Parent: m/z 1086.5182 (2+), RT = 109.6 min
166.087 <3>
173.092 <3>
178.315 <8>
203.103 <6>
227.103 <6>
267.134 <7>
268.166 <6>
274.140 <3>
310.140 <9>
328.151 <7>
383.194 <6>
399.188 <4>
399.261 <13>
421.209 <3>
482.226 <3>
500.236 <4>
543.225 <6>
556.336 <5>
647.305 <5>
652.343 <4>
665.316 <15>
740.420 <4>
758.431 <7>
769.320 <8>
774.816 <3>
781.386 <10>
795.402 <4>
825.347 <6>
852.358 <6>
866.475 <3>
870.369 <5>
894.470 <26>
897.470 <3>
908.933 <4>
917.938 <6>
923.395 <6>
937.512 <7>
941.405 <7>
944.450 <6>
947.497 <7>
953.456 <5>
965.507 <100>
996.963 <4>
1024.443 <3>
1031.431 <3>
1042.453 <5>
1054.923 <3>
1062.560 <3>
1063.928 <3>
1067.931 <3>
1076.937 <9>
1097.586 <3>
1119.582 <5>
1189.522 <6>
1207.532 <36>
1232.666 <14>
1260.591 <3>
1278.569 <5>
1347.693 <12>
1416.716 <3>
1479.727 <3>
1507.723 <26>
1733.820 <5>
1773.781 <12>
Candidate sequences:
* GLGSVTHELAPGIDC[+57.0215]PETATF [very high, 99%]
Modified residues: carbamidomethylation on C15; Formula: C94H146N24O33S; Calculated mass: 2171.0205 Da; Error: +0.6 ppm; Share of listed intensity explained: 73%; Bond coverage: 13 of 20; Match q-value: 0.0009; Organism: Homo sapiens
Interpreted peaks: 166.087: y1, 267.134: y2, 665.316: y6, 825.347: y7, 1207.532: y11, 1278.569: y12, 652.343: b7, 781.386: b8, 894.470: b9, 965.507: b10, 1062.560: b11, 1119.582: b12, 1232.666: b13, 1347.693: b14, 1507.723: b15, 1733.820: b17, 917.938: b18++, 953.456: b19++, 421.209: y4-H2O, 647.305: y6-H2O, 1189.522: y11-H2O, 947.497: b10-H2O, 908.933: b18-H2O++, 944.450: b19-H2O++, 866.475: a9, 937.512: a10, 1479.727: a15, 173.092: int(TA), 227.103: int(PE), 268.166: int(PGI), 274.140: int(TAT), 310.140: int(PET-H2O), 328.151: int(PET), 383.194: int(PGID), 399.188: int(PETA), 500.236: int(PETAT), 543.225: int(PGIDC[+57.0215])

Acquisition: Sample from Homo sapiens. Experimental condition: method: Orbitrap Fusion Lumos, chymotrypsin digest, EThcD. The proteins had been digested by chymotrypsin. Note that fragmentation was by HCD.